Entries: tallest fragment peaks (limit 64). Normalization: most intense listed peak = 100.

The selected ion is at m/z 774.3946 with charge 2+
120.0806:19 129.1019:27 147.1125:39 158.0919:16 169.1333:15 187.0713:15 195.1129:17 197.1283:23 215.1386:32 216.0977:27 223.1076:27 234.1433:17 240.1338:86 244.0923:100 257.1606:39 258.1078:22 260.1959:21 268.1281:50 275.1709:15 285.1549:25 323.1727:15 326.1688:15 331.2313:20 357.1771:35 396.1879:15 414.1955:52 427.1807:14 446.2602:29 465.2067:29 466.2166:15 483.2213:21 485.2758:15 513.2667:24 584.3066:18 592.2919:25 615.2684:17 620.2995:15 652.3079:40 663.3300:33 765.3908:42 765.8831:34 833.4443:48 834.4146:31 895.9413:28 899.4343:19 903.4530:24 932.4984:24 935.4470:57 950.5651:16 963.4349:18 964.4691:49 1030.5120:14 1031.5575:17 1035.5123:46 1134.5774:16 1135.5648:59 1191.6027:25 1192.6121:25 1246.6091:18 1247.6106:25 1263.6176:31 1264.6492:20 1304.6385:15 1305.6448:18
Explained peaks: 129.1019 y1-H2O | 147.1125 y1 | 216.0977 a2 | 234.1433 y2 | 244.0923 b2 | 357.1771 b3 | 396.1879 b4-H2O | 414.1955 b4 | 513.2667 b5 | 584.3066 b6 | 592.2919 y6 | 663.3300 y7 | 765.3908 parent-H2O²⁺ | 765.8831 parent-NH3²⁺ | 833.4443 y9 | 964.4691 y10 | 1035.5123 y11 | 1134.5774 y12 | 1191.6027 y13 | 1192.6121 y13 iso1
ID: [Carbamidomethyl]-ADIGVAMGIAGSDVSK
Confidence in the match: 35%
Measured neutral mass: 1546.775 Da

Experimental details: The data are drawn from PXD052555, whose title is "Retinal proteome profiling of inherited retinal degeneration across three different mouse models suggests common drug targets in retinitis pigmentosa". The analysed material came from Mus musculus. Recorded for this sample: material: retina; genotype: wild type; health: healthy; time: postnatal day 38; setting: dark rearing to postnatal day 28, then cyclic light rearing for 9 days; sex: female. Digest: trypsin. Note that the data were acquired on Q Exactive with HCD fragmentation.